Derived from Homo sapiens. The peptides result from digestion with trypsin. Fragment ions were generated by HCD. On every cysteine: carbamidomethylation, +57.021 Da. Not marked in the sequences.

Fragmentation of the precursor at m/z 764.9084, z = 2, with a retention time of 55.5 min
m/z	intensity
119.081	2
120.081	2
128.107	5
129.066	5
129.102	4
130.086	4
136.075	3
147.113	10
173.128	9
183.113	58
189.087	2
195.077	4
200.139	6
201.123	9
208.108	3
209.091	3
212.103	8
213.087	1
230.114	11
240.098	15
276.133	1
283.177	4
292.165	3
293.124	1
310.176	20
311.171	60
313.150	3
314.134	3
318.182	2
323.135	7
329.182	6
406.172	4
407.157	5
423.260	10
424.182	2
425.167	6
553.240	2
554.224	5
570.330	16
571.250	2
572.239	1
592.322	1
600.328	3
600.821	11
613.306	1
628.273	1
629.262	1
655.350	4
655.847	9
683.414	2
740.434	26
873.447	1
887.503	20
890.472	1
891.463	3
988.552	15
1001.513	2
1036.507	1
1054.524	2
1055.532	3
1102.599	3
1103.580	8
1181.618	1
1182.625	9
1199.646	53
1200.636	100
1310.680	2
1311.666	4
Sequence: VTQPN[Deamidated]TFGLFLYK
Confidence: 95%
Modified residues: deamidation on N5; Elemental formula: C74H109N15O20; Monoisotopic mass: 1527.7973 Da; Error: +3.2 ppm; Explained intensity: 72%; From protein: Ras and Rab interactor 1 (RIN1, Q13671); Species: Homo sapiens; Neutral mass: 1527.802 Da; Order not fixed by the main ion series: V1-T2
Fragment ions:
y10	1200.636
b3-H2O	311.171
b2-H2O	183.113
y6	740.434
y2	310.176
y7	887.503
y4	570.330
y8	988.552
TQ internal	230.114
y10²⁺	600.821
y3	423.260
y1	147.113
y11-H2O²⁺	655.847
b2	201.123
a2	173.128
y10-H2O	1182.625
TQ-H2O internal	212.103
y9	1103.580
b3	329.182
y1-NH3	130.086
y11-NH3	1311.666
y1-H2O	129.102
Y immonium	136.075
y2-H2O	292.165
PN[Deamidated]T internal	314.134
F immonium	120.081
y11-H2O	1310.680
y5	683.414
FGL internal	318.182
PN[Deamidated] internal	213.087